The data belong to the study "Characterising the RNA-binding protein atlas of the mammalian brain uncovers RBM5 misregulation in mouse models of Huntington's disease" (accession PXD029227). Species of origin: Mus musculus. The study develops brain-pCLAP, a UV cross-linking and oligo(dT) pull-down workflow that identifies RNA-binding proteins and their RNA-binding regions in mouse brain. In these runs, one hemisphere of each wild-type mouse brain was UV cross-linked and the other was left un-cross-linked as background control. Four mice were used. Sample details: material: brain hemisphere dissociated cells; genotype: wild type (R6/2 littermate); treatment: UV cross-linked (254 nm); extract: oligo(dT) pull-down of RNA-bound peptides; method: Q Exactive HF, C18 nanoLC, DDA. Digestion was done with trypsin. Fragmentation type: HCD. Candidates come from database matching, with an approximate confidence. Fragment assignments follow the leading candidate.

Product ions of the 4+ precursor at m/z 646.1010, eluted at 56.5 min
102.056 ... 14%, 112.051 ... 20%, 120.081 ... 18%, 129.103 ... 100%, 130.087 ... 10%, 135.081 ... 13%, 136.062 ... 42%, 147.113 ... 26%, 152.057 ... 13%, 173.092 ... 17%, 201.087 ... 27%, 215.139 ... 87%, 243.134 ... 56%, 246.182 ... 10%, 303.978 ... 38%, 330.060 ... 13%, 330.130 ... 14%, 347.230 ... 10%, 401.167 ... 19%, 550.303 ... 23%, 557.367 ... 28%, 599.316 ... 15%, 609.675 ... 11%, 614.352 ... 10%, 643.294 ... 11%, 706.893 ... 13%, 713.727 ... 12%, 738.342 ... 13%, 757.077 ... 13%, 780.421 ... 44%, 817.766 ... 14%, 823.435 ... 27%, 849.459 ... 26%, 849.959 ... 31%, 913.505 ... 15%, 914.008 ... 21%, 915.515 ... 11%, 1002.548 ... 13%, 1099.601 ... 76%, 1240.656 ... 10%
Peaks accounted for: [(147.113, "y1 +K"), (246.182, "y2 +V"), (347.230, "y3 +T"), (557.367, "y5 +PI"), (915.515, "y9"), (1002.548, "y10 +S"), (1099.601, "y11 +P"), (550.303, "y11^2"), (614.352, "y12^2 +K"), (706.893, "y14^2 +GQ"), (849.459, "y17^2 +GLN(deam)"), (913.505, "y18^2 +K"), (713.727, "y21^3 +EAI"), (780.421, "y23^3 +AE"), (823.435, "y24^3 +E"), (243.134, "b2 +IE"), (643.294, "b6"), (129.103, "y1-18"), (130.087, "y1-17"), (215.139, "a2"), (173.092, "int. AT"), (201.087, "int. EA"), (330.130, "int. EAE"), (401.167, "int. AEEA"), (102.056, "Imm-E"), (849.959, "y17^2 isotope"), (914.008, "y18^2 isotope")]
Candidate: IEAEEAIKGLN(deam)GQKPSGATEPITVK
Reliability: probable
Intensity explained: 76%
Backbone bonds with an ion: 15 of 24
From protein: ELAV-like protein 4 (Elavl4, Q61701)
Position in protein: 189-213
Order not fixed by the main ion series: A3-E4, E5-A6, G9-N11, G12-Q13, G17-E20, P21-I22